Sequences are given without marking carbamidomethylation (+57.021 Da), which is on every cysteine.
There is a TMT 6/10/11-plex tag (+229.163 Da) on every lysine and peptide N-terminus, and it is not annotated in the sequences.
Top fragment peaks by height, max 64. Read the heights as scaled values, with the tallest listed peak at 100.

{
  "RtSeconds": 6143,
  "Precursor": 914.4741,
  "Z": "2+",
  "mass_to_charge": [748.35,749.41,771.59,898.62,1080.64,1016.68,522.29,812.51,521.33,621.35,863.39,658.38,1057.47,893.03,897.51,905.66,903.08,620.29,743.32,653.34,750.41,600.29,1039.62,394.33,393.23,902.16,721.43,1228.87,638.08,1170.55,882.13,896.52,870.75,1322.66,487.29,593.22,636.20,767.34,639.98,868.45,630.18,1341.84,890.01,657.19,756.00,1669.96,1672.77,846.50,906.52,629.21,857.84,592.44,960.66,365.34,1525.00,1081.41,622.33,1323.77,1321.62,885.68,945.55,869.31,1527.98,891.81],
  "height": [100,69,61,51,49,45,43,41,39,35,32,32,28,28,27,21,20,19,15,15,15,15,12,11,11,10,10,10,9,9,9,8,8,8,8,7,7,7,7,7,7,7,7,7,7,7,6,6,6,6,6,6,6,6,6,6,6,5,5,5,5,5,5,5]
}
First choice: ASVGNLPPN(deam)GWACVR
Chance of being right: 99%
PTMs: deamidation on N9; Formula: C77[13C]4H127N22[15N]O23S; Calculated monoisotopic mass: 1826.9300 Da; Intensity explained: 33%; Cleavages seen: 5 of 14; Organism: Paratrimastix pyriformis; Neutral mass: 1826.934 Da
Marked peaks: 748.35 = y6 | 863.39 = y7 | 1057.47 = y9 | 1170.55 = y10 | 658.38 = b5 | 771.59 = b6 | 868.45 = b7 | 1080.64 = b9 | 846.50 = y7-NH3 | 743.32 = a6 | 905.66 = prec-H2O++

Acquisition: Organism: Paratrimastix pyriformis. Experimental condition: material: cells; tmt channels: differential centrifugation subcellular fractions (LOPIT). Protein cleavage by trypsin. The mass spectrometer used was Orbitrap Fusion, with CID as the fragmentation method. Low-resolution MS/MS; allow 0.5 m/z on fragment masses.